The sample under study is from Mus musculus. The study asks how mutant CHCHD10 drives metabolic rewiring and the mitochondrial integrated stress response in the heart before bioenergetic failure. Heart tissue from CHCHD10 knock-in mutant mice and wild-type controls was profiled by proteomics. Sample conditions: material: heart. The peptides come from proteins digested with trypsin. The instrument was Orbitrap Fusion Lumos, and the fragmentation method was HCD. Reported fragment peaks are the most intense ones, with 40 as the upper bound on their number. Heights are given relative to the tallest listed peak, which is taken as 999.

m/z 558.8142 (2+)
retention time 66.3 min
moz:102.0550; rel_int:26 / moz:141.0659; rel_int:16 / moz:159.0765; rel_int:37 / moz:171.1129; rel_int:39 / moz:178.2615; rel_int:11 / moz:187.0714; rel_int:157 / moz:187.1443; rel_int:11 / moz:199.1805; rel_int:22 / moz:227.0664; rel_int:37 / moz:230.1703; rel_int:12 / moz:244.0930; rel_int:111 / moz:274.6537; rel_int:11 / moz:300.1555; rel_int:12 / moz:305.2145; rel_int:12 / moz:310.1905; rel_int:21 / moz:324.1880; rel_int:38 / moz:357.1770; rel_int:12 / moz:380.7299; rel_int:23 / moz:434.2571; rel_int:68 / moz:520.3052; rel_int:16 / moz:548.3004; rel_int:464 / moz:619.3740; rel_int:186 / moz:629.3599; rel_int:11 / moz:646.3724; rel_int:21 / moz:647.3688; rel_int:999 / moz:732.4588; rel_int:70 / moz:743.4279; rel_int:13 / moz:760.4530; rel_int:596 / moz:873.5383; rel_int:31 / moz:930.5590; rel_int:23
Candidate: [Acetyl]-GSGIPDPK[TMTpro] (75%) / none of these (25%)
Assignments: 159.08 [a2] | 187.07 [b2] | 244.09 [b3] | 305.21 [whole tag] | 357.18 [b4] | 380.73 [y4^2+] | 646.37 [y3-NH3] | 743.43 [y4-NH3] | 760.45 [y4] | 873.54 [y5] | 930.56 [y6]